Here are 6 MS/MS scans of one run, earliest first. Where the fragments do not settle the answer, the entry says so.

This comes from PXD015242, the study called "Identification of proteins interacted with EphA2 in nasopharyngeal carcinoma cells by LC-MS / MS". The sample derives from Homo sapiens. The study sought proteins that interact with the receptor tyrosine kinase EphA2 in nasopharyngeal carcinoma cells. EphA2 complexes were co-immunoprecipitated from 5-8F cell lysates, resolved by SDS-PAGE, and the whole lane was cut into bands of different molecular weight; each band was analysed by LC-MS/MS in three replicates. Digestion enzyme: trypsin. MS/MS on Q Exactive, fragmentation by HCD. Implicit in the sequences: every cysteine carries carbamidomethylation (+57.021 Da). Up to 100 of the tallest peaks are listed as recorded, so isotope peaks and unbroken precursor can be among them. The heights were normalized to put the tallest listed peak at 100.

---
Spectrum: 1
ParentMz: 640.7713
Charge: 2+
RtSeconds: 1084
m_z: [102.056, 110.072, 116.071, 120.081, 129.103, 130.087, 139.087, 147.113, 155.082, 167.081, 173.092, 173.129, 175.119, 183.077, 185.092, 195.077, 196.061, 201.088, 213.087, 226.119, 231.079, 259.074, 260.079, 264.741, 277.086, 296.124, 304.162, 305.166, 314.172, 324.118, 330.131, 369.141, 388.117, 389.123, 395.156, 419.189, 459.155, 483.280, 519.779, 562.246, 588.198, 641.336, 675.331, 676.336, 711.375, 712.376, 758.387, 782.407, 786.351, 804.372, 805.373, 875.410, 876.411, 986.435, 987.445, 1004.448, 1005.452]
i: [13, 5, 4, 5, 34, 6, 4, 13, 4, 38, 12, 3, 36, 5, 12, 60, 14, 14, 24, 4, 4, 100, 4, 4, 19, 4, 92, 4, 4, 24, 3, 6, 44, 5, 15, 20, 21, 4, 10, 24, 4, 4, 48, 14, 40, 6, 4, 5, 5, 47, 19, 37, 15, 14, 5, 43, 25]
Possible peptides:
1. EM[+15.9949]EAELE[+14.0157]DER [90%]
Modifications: oxidation on M2 and methylation on E7; Bond coverage: 8 of 9; Protein match: Myosin-9 (MYH9, P35579); Taxon: Homo sapiens; Neutral mass: 1279.528 Da
Fragment ions: a1 at 102.06; int(EA-28) at 173.09; y1 at 175.12; int(EA-18) at 183.08; int(EA) at 201.09; b2-64 at 213.09; b2-18 at 259.07; b2-18 isotope at 260.08; b2 at 277.09; y2 at 304.16; y2 isotope at 305.17; int(AEL) at 314.17; int(EAE) at 330.13; b3-18 at 388.12; b3-18 isotope at 389.12; y3 at 419.19; b4-18 at 459.16; y4 at 562.25; b5-18 at 588.20; y5 at 675.33; y5 isotope at 676.34; y6 at 804.37; y6 isotope at 805.37; y7 at 875.41; y7 isotope at 876.41; y8-18 at 986.44; y8-18 isotope at 987.45; y8 at 1004.45; y8 isotope at 1005.45

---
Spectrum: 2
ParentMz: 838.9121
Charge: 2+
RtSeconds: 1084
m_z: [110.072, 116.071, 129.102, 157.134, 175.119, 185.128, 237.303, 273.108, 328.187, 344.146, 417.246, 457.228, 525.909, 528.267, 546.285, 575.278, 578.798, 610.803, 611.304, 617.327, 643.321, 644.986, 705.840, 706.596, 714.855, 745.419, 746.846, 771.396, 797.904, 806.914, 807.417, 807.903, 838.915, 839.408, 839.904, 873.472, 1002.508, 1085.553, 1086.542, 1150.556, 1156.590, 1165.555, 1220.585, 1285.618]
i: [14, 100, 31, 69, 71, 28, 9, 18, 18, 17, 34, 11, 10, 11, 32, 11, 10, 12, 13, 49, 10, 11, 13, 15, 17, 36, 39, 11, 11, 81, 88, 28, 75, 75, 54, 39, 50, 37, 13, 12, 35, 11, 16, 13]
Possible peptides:
1. ALE[+14.0157]EAM[+15.9949]EQKAELER [90%]
Modifications: methylation on E3 and oxidation on M6; Bond coverage: 11 of 13; Protein match: Myosin-9 (MYH9, P35579); Taxon: Homo sapiens; Neutral mass: 1675.810 Da
Fragment ions: a2 at 157.13; y1 at 175.12; b2 at 185.13; int(E[+14.0157]E) at 273.11; b3 at 328.19; int(E[+14.0157]EA) at 344.15; y3 at 417.25; b4 at 457.23; b5 at 528.27; y4 at 546.29; y9^2 at 575.28; y10-64^2 at 578.80; y10^2 at 610.80; b6-64 at 611.30; y5 at 617.33; y12-64^2 at 714.86; y6 at 745.42; y12^2 at 746.85; parent-64^2 at 806.91; parent-64^2 isotope at 807.42; parent^2 at 838.92; y7 at 873.47; y8 at 1002.51; y9-64 at 1085.55; y10-64 at 1156.59; y10 at 1220.59

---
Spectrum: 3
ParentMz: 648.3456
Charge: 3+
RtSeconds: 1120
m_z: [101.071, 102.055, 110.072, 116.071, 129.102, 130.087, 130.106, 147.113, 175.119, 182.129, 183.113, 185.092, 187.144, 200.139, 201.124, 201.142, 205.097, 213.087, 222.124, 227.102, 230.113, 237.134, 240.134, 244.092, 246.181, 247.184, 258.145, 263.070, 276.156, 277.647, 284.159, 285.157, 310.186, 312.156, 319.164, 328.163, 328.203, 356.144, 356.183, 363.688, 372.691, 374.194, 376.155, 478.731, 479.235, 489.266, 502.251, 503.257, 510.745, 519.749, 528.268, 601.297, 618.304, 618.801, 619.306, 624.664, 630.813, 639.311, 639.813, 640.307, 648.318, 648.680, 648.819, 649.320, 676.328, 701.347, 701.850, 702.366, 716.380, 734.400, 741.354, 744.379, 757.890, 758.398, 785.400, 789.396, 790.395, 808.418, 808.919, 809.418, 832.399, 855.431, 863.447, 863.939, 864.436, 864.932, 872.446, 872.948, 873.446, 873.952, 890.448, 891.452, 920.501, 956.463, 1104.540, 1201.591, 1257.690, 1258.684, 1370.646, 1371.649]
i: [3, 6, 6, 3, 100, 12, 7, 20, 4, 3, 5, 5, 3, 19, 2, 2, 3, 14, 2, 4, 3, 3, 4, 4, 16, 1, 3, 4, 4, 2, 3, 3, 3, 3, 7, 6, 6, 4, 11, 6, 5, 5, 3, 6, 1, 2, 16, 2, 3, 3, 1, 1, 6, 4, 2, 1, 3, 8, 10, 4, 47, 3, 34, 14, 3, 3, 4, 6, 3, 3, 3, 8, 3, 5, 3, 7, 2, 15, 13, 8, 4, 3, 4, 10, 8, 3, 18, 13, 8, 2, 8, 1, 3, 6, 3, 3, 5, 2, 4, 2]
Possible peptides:
1. AKQTLE[+14.0157]NERGELANEVK [45%]
2. AKQTLENE[+14.0157]RGELANEVK [20%]
3. AKQTLENERGE[+14.0157]LANEVK [20%]
4. other [15%]
Protein match: Myosin-9 (MYH9, P35579); Taxon: Homo sapiens; Neutral mass: 1942.015 Da
Fragment ions (first sequence): imm. Q at 101.07; imm. E at 102.06; y1-18 at 129.10; y1-17 at 130.09; y1-18 isotope at 130.11; y1 at 147.11; b2-18 at 182.13; b2-17 at 183.11; b2 at 200.14; b2 isotope at 201.14; y2 at 246.18; y2 isotope at 247.18; b3-18 at 310.19; y4 at 489.27; y16^3 at 624.66; y12^2 at 701.35; y12^2 isotope at 701.85; y13^2 at 757.89; y13^2 isotope at 758.40; y7-17 at 785.40; y14^2 at 808.42; y14^2 isotope at 808.92; y14^2 2nd isotope at 809.42; y15-18^2 at 863.45; y15-17^2 at 863.94; y15-17^2 isotope at 864.44; y15-17^2 2nd isotope at 864.93; y15^2 at 872.45; y15^2 isotope at 872.95; y15^2 2nd isotope at 873.45; y15^2 3rd isotope at 873.95; b16-17^2 at 890.45

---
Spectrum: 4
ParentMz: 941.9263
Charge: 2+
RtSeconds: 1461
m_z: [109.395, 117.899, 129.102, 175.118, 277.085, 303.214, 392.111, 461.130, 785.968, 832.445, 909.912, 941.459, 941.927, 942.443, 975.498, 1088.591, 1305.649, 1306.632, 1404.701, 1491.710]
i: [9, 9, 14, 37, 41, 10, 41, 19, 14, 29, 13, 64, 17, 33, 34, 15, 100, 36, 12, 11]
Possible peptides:
1. M[+15.9949]EDSVGCLE[+14.0157]TAEEVKR [85%]
2. other [15%]
Modifications: oxidation on M1 and methylation on E9; Bond coverage: 9 of 15; Protein match: Myosin-9 (MYH9, P35579); Taxon: Homo sapiens; Neutral mass: 1881.838 Da
Fragment ions: y1 at 175.12; b2 at 277.09; y2 at 303.21; b3 at 392.11; b4-18 at 461.13; y7 at 832.45; parent^2 at 941.93; y8 at 975.50; y9 at 1088.59; y11 at 1305.65; y12 at 1404.70

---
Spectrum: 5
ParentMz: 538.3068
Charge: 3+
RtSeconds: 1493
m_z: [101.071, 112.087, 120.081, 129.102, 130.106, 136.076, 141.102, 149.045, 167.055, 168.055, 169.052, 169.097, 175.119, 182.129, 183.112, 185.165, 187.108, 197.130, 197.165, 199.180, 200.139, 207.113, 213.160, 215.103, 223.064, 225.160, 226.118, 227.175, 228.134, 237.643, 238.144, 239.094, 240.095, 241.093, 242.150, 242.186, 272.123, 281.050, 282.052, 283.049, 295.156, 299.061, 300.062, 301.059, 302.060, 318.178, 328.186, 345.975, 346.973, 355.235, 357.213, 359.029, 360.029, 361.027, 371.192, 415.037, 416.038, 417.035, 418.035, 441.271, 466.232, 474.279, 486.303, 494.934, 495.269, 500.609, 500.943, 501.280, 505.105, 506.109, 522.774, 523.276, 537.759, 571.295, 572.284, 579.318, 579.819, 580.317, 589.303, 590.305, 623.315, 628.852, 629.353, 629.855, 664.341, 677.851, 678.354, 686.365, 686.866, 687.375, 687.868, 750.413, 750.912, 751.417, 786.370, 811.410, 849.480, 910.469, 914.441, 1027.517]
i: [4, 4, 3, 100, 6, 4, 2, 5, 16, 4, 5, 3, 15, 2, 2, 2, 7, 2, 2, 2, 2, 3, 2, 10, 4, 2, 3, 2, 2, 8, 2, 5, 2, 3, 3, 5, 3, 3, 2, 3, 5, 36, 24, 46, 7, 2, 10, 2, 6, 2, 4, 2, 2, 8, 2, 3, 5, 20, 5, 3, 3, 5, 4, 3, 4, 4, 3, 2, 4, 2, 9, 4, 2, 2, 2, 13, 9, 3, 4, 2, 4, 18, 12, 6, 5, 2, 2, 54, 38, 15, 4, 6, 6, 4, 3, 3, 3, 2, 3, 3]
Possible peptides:
1. LKDVLLQVDDE[+14.0157]RR [75%]
2. LKDVLLQVDDER[+14.0157]R [15%]
Protein match: Myosin-9 (MYH9, P35579); Taxon: Homo sapiens; Neutral mass: 1611.899 Da
Fragment ions (first sequence): imm. Q at 101.07; imm. R-17 at 112.09; y1 at 175.12; b2-17 at 225.16; y3^2 at 237.64; y3^2 isotope at 238.14; b2 at 242.19; y4^2 at 295.16; int(DVL) at 328.19; int(LLQ) at 355.24; b3 at 357.21; int(DVLL) at 441.27; y7^2 at 466.23; y3 at 474.28; y12^3 at 500.61; y12^3 isotope at 500.94; y12^3 2nd isotope at 501.28; y8^2 at 522.77; y8^2 isotope at 523.28; y4-18 at 571.30; y4-17 at 572.28; y9^2 at 579.32; y9^2 isotope at 579.82; y9^2 2nd isotope at 580.32; y4 at 589.30; y4 isotope at 590.31; y10^2 at 628.85; y10^2 isotope at 629.35; y10^2 2nd isotope at 629.86; y11-17^2 at 677.85; y11-17^2 isotope at 678.35; y11^2 at 686.37; y11^2 isotope at 686.87; y12^2 at 750.41; y12^2 isotope at 750.91; y12^2 2nd isotope at 751.42; y6-17 at 786.37; y7-17 at 914.44; y8-17 at 1027.52

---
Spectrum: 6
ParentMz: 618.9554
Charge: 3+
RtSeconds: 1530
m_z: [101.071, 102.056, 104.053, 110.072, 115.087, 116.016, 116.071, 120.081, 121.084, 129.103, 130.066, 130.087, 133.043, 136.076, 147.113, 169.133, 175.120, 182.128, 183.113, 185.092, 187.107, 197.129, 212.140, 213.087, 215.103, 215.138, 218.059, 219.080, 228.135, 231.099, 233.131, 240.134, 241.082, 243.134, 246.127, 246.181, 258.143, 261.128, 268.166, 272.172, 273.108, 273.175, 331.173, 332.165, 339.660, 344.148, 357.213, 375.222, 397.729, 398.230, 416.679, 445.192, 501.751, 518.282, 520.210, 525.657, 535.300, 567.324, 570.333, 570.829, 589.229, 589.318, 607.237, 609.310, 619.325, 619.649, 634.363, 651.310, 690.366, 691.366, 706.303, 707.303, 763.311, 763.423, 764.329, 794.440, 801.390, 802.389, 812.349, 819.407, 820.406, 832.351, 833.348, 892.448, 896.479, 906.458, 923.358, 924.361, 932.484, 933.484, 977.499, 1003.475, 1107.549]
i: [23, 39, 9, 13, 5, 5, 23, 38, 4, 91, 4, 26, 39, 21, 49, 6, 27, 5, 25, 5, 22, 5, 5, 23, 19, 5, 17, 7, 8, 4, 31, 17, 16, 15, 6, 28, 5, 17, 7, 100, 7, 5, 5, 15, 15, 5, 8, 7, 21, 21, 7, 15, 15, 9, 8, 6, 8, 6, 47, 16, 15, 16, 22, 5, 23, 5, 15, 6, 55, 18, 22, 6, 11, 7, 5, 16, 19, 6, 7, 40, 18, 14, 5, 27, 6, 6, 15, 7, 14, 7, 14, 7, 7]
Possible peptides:
1. KM[+15.9949]EDSVGCLETAE[+14.0157]EVK [90%]
Modifications: oxidation on M2 and methylation on E13; Bond coverage: 11 of 15; Protein match: Myosin-9 (MYH9, P35579); Taxon: Homo sapiens; Neutral mass: 1853.844 Da
Fragment ions: imm. E at 102.06; imm. M at 104.05; y1-18 at 129.10; y1-17 at 130.09; imm. C(cam) at 133.04; y1 at 147.11; b2-64 at 212.14; y2 at 246.18; y3-18 at 357.21; y3 at 375.22; int(ETAE[+14.0157]) at 445.19; y4 at 518.28; b4 at 520.21; b5-18 at 589.23; y5 at 589.32; b5 at 607.24; y6 at 690.37; y6 isotope at 691.37; b6 at 706.30; b6 isotope at 707.30; y7-18 at 801.39; y7-18 isotope at 802.39; y7 at 819.41; y7 isotope at 820.41; b8 at 923.36; b8 isotope at 924.36; y8 at 932.48; y8 isotope at 933.48